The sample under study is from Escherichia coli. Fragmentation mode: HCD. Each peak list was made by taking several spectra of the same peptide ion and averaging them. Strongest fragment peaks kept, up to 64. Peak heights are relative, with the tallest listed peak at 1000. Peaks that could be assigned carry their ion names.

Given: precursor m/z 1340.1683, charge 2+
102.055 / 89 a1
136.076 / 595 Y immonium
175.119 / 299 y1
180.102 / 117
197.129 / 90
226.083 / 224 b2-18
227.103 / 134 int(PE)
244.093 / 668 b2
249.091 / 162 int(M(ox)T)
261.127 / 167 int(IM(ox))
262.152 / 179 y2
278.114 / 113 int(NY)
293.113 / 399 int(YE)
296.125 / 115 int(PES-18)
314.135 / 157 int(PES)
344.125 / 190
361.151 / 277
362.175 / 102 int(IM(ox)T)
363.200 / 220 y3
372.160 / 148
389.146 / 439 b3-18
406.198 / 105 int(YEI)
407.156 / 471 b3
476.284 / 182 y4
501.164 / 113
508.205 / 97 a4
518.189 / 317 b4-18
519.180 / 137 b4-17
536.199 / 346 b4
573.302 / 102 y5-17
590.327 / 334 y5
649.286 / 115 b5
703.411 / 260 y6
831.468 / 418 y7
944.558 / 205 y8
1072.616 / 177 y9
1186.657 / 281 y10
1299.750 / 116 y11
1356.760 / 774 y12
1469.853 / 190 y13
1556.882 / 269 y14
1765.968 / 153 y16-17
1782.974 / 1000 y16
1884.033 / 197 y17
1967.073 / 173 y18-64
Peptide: ENYEIM(ox)TPESIGLNQIQLNLTSR
Confidence in the match: very high, 99%
PTMs: oxidation on M6
Calculated mass: 2678.3221 Da
Explained intensity: 92%
Backbone bonds with an ion: 20 of 22
Protein match: 2-isopropylmalate synthase (leuA, P09151)
Position in protein: 309-331
Organism: Escherichia coli
Stretches of unproven order: E1-N2, P8-E9